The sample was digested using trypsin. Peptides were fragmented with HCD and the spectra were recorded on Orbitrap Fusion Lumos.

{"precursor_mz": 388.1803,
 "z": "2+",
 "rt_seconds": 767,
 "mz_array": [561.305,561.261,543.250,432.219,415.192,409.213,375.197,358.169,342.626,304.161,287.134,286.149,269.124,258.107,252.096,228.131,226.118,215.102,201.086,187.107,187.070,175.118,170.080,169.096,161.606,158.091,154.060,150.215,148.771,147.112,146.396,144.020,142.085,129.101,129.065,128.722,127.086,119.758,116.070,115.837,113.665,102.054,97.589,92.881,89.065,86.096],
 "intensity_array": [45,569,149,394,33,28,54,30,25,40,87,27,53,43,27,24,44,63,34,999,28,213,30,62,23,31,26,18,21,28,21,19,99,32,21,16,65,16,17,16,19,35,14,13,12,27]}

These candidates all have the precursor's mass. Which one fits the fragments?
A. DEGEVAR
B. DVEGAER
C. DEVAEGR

The answer is B.

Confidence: good
Fragment ions: 175.118 (y1), 304.161 (y2), 375.197 (y3), 432.219 (y4), 561.261 (y5), 215.102 (b2), 158.091 (y1-NH3), 286.149 (y2-H2O), 287.134 (y2-NH3), 358.169 (y3-NH3), 415.192 (y4-NH3), 543.250 (y5-H2O), 187.107 (a2), 129.065 (internal GA), 187.070 (internal EG), 201.086 (internal AE), 258.107 (internal EGA), 102.054 (imm. E)